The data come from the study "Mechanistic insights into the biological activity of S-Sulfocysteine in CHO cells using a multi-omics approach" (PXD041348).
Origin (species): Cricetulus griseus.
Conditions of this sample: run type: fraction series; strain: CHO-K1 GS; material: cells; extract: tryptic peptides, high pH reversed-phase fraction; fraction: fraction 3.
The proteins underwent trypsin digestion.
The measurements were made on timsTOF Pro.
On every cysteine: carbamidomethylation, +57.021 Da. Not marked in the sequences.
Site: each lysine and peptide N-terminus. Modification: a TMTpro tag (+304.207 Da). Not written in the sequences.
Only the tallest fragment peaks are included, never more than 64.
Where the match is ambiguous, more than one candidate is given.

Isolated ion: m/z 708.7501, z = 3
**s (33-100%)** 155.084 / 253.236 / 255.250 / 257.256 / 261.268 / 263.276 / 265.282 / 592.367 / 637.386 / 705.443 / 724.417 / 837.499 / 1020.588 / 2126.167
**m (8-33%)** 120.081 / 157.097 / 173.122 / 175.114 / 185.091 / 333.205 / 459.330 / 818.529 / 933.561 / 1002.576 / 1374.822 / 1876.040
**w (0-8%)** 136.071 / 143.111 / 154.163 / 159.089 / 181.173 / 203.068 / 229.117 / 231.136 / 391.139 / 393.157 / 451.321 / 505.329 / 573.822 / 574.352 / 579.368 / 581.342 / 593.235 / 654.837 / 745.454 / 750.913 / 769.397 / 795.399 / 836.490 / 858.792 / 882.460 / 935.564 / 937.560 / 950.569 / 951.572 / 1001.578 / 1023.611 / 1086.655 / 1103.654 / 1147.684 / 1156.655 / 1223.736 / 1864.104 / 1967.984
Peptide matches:
  SISIIDSPGILSGEK, 0.99
PTMs: only the fixed ones | Chemical formula: C82[13C]14H164N18[15N]4O30 | Monoisotopic mass: 2123.2335 Da | Mass error: -2.4 ppm | Intensity explained: 34% | Backbone bonds with an ion: 11 of 14 | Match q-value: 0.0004 | Observed mass: 2123.228 Da | Order taken from the database: S1-I2, P8-G9, G13-E14
Identified fragments: y1 = 451.321; y3 = 637.386; y4 = 724.417; y5 = 837.499; y6 = 950.569; b2 = 505.329; b3 = 592.367; b4 = 705.443; b5 = 818.529; b6 = 933.561; b7 = 1020.588; y8-H2O = 1086.655; b3-H2O = 574.352; b7-H2O = 1002.576; b9-H2O = 1156.655; y6+i = 951.572